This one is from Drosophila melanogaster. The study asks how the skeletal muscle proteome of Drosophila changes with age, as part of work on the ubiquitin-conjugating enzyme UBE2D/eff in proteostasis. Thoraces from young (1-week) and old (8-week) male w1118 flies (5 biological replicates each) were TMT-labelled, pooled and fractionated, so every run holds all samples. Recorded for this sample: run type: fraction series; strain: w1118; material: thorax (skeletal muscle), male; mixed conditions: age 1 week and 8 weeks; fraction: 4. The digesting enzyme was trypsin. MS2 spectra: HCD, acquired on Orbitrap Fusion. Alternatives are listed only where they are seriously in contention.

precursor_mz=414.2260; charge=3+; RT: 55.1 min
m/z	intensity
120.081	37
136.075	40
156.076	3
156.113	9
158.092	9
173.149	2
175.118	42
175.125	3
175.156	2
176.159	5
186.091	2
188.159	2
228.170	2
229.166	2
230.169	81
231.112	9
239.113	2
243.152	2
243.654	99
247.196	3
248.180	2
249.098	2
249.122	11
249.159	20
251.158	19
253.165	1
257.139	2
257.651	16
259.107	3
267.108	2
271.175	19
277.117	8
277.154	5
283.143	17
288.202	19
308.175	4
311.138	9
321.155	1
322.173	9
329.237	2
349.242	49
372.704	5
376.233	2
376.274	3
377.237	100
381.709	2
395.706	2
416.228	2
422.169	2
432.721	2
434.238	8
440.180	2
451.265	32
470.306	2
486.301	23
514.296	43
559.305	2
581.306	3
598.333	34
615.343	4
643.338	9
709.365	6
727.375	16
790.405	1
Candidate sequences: {"[+229.1629]-FHEFYIR": "confident, 99%"}
Modified residues: a TMT 6/10/11-plex tag on the N-terminus | Elemental formula: C58[13C]4H86N13[15N]O13 | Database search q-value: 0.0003 | Observed mass: 1239.656 Da
Fragment assignments: 120.081 imm(F), 136.075 imm(Y), 158.092 y1-17, 175.118 y1, 230.169 cleaved tag, 239.113 internal-HE-28, 249.098 internal-HE-18, 249.122 internal-EF-28, 249.159 internal-YI-28, 257.651 b2(2+), 259.107 internal-EF-18, 267.108 internal-HE, 271.175 y2-17, 277.117 internal-EF, 277.154 internal-YI, 283.143 internal-FY-28, 288.202 y2, 311.138 internal-FY, 322.173 b3(2+), 349.242 a1, 377.237 b1, 395.706 b4(2+), 422.169 internal-EFY-18, 432.721 y6(2+), 434.238 y3-17, 440.180 internal-EFY, 451.265 y3, 486.301 a2, 514.296 b2, 581.306 y4-17, 598.333 y4, 615.343 a3, 643.338 b3, 709.365 y5-18, 727.375 y5, 790.405 b4